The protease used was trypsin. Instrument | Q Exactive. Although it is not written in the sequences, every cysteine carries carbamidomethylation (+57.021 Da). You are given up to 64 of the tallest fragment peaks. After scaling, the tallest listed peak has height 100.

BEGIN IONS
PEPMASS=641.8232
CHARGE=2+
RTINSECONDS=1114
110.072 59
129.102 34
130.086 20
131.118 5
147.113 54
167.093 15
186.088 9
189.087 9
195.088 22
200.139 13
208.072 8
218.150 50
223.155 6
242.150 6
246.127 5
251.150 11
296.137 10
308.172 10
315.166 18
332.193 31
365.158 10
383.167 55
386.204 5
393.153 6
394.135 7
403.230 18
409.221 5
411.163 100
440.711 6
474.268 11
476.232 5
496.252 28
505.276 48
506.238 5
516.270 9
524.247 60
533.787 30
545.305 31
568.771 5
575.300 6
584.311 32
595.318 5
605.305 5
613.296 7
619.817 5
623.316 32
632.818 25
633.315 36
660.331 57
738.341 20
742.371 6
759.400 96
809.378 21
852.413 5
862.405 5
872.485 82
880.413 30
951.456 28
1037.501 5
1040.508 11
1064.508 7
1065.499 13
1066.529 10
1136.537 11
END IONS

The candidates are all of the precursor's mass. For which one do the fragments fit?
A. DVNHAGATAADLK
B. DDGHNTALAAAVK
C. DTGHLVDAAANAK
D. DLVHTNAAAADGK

DTGHLVDAAANAK (C). Matching the b and y ions to the spectrum gives 5 for A, 5 for B, 24 for C and 4 for D.

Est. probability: 0.99
Ion assignments: 110.072 (H immonium); 129.102 (y1-H2O); 130.086 (y1-NH3); 147.113 (y1); 167.093 (internal GH-CO); 186.088 (internal AN); 189.087 (a2); 195.088 (internal GH); 200.139 (y2-H2O); 218.150 (y2); 223.155 (internal HL-CO); 251.150 (internal HL); 296.137 (internal TGH); 308.172 (internal GHL); 315.166 (y3-NH3); 332.193 (y3); 383.167 (a4); 386.204 (y4-NH3); 393.153 (b4-H2O); 403.230 (y4); 409.221 (internal TGHL); 411.163 (b4); 440.711 (b9 2+); 474.268 (y5); 476.232 (b10 2+); 496.252 (a5); 505.276 (y10 2+); 506.238 (b5-H2O); 524.247 (b5); 533.787 (y11 2+); 545.305 (y6); 568.771 (b12 2+); 575.300 (y12-H2O 2+); 584.311 (y12 2+); 595.318 (a6); 605.305 (b6-H2O); 623.316 (b6); 632.818 (prec-H2O 2+); 633.315 (prec-NH3 2+); 660.331 (y7); 738.341 (b7); 742.371 (y8-NH3); 759.400 (y8); 809.378 (b8); 852.413 (a9); 862.405 (b9-H2O); 872.485 (y9); 880.413 (b9); 951.456 (b10); 1037.501 (a11); 1065.499 (b11); 1136.537 (b12)